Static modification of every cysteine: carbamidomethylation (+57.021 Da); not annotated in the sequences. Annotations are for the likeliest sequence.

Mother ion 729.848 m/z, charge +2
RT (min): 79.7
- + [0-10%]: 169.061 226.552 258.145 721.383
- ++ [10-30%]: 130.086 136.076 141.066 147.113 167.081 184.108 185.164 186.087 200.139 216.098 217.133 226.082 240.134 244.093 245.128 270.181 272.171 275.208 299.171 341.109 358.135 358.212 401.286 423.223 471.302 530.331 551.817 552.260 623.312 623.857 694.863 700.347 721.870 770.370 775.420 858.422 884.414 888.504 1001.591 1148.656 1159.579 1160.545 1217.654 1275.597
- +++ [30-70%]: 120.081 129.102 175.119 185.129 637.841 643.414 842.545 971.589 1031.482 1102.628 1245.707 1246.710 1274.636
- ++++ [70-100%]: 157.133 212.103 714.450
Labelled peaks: a2 157.133; y1-18 129.102; imm F 120.081; b2 185.129; y8 1031.482; y7 884.414; y1 147.113; y3 423.223; y6 770.370; b3 299.171; y1-17 130.086; y2-18 258.145
ID: AINEFNFAEFEK
Probability: 0.99
Modified residues: none
Elemental formula: C68H95N15O21
Theoretical neutral mass: 1457.6827 Da
Intensity explained: 25%
Precursor neutral mass: 1457.681 Da
Stretches of unproven order: A1-I2, F7-E9, F10-E11

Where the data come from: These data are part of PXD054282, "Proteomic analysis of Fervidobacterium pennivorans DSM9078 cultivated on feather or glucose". The analysed material came from Fervidobacterium pennivorans DSM 9078. The sample: strain: DSM 9078; genome: CP003260. enzyme=trypsin. Spectra from Orbitrap Exploris 480.